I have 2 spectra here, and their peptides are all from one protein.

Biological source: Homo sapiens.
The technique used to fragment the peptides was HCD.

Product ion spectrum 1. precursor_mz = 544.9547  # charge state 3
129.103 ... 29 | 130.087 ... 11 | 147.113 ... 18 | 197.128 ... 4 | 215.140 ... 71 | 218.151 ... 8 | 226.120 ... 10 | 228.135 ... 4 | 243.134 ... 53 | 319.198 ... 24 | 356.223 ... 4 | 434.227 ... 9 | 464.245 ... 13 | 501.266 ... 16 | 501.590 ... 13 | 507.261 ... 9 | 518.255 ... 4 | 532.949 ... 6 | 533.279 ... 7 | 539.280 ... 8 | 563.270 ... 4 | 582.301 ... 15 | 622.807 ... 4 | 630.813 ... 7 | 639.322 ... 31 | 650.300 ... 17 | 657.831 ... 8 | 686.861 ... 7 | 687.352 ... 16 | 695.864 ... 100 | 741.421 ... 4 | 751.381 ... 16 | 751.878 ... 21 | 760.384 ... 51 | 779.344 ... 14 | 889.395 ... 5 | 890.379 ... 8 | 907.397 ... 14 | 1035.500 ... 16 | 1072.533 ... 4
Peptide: LELNKKQESEDTAK [high]
Labelled peaks:
  147.113 y1
  218.151 y2
  319.198 y3
  434.227 y4
  563.270 y5
  650.300 y6
  779.344 y7
  907.397 y8
  1035.500 y9
  518.255 y9++
  582.301 y10++
  639.322 y11++
  695.864 y12++
  464.245 y12+++
  760.384 y13++
  507.261 y13+++
  243.134 b2
  356.223 b3
  657.831 b11++
  129.103 y1-H2O
  130.087 y1-NH3
  889.395 y8-H2O
  890.379 y8-NH3
  630.813 y11-NH3++
  686.861 y12-H2O++
  687.352 y12-NH3++
  751.381 y13-H2O++
  751.878 y13-NH3++
  215.140 a2
  539.280 prec-NH3+++
  228.135 internal LN

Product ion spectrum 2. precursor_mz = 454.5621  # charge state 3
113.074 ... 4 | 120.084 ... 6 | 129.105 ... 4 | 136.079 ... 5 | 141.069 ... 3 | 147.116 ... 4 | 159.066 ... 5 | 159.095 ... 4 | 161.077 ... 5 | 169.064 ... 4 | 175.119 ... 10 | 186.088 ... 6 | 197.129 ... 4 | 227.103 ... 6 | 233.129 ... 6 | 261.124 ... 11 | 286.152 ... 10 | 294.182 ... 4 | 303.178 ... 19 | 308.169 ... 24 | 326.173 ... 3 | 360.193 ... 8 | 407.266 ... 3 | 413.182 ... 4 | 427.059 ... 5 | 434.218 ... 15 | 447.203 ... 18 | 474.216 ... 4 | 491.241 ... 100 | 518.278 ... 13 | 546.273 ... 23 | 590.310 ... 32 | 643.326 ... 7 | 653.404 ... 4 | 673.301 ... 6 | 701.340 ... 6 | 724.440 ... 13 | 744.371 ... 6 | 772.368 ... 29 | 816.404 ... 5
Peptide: VPYWPEVGMQR [high]
Labelled peaks:
  175.119 y1
  303.178 y2
  434.218 y3
  491.241 y4
  590.310 y5
  816.404 y7
  197.129 b2
  360.193 b3
  546.273 b4
  643.326 b5
  772.368 b6
  286.152 y2-NH3
  474.216 y4-NH3
  701.340 y6-H2O
  518.278 a4
  744.371 a6
  227.103 internal PE
  233.129 internal PY-CO
  261.124 internal PY
  326.173 internal PEV
  413.182 internal WPE
  447.203 internal PYW
  673.301 internal PYWPE

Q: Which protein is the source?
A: Tyrosine-protein phosphatase non-receptor type 6 (PTPN6, P29350).

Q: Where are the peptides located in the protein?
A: LELNKKQESEDTAK (228-241), VPYWPEVGMQR (362-372).

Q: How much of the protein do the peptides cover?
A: Together they cover 25 out of 595 residues (4%).